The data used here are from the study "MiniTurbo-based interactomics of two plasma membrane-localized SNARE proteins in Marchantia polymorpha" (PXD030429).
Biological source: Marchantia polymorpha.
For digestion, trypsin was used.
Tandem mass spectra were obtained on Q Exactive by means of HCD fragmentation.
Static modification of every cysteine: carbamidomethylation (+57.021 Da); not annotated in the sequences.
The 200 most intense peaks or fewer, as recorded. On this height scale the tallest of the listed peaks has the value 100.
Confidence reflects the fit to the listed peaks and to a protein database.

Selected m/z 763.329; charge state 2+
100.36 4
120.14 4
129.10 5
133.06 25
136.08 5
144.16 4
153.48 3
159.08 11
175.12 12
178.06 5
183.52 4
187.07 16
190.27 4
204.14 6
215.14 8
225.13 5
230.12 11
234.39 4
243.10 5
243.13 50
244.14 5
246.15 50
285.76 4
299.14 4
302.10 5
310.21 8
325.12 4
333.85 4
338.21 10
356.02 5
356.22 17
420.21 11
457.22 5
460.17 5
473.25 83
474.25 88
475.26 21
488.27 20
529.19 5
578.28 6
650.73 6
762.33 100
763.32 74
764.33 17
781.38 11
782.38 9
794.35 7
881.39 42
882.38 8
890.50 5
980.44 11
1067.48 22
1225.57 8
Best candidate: DANGTSVSSESASEGK - 90%
Modified residues: none | Chemical formula: C58H96N18O30 | Cleavages seen: 9 of 15
Matched peaks: 204.14 y2, 420.21 y4, 578.28 y6, 794.35 y8, 881.39 y9, 980.44 y10, 1067.48 y11, 1225.57 y13, 187.07 b2, 129.10 y1-H2O, 529.19 b6-NH3, 159.08 a2, 882.38 y9 iso1